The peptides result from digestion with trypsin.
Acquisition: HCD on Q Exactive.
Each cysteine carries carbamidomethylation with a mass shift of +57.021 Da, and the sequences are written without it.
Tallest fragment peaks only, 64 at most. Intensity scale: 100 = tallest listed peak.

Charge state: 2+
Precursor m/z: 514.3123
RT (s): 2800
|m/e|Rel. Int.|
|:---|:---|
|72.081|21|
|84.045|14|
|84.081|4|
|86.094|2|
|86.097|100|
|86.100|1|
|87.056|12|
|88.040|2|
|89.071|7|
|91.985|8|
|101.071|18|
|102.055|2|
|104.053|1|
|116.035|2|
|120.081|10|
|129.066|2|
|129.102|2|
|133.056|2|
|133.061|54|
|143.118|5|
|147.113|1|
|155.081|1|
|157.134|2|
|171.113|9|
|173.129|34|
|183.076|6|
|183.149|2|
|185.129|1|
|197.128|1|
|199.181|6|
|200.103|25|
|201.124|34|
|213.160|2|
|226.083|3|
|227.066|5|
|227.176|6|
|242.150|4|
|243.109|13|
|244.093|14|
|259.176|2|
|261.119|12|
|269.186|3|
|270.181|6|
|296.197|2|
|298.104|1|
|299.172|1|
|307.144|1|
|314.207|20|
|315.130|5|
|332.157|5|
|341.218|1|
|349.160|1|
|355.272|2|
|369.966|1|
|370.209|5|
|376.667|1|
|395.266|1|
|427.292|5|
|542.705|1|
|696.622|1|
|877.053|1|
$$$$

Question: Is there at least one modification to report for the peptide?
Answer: No, none to report.

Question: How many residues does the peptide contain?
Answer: Peptide length = 10 residues.

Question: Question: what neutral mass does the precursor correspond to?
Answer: The neutral mass is 1026.610 Da, from (m/z − 1.00728) × 2.

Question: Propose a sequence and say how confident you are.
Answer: SLILVGLAQN 0.99

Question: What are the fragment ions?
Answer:
y1 133.061
y2 261.119
y3 332.157
b2 201.124
b3 314.207
b4 427.292
y1-NH3 116.035
y2-H2O 243.109
y2-NH3 244.093
y3-NH3 315.130
b3-H2O 296.197
a2 173.129
internal GL-CO 143.118
internal LA-CO 157.134
internal GL 171.113
internal LA 185.129
internal LI-CO 199.181
internal AQ 200.103
internal LV 213.160
internal LI 227.176
internal GLA 242.150
internal LVG 270.181
internal VGLA 341.218
internal GLAQ 370.209
imm. V 72.081
imm. Q-NH3 84.045
imm. L/I 86.097
imm. N 87.056
imm. Q 101.071

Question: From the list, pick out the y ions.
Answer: y1, y2 and y3.

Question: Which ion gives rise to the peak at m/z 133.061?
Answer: The signal at m/z 133.061 is annotated y1: the last residue (N), charge 1+.